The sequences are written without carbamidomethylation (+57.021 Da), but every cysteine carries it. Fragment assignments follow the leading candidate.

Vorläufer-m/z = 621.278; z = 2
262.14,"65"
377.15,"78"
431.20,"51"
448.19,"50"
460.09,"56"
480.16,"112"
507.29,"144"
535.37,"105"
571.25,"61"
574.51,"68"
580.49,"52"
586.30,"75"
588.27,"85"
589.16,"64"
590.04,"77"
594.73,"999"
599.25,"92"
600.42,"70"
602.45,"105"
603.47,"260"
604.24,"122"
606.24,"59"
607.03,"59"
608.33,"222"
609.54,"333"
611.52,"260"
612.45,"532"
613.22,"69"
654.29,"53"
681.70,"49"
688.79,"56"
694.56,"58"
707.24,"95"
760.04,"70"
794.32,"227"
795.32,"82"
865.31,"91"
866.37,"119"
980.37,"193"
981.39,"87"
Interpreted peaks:
prec-18^2+	612.45
y7	794.32
y5	608.33
y9	980.37
y4	480.16
b5	535.37
y6	707.24
y8	865.31
y9 isotope	981.39
y7 isotope	795.32
b3	377.15
b2	262.14
a6	606.24
b4-17	431.20
b4	448.19
What it could be:
1) FNDASVQSDMK 99%
Formula: C51H80N14O20S | Monoisotopic mass: 1240.5394 Da | Precursor neutral mass: 1240.541 Da | Order not fixed by the main ion series: F1-N2, S8-K11

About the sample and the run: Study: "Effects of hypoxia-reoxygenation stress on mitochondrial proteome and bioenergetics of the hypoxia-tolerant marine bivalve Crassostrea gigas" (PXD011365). Origin (species): Magallana gigas. Sample conditions: material: gill mitochondria; extract: phosphoprotein-enriched mitochondrial proteins. Protein cleavage by trypsin. The fragment scans are low resolution (about ±0.5 m/z).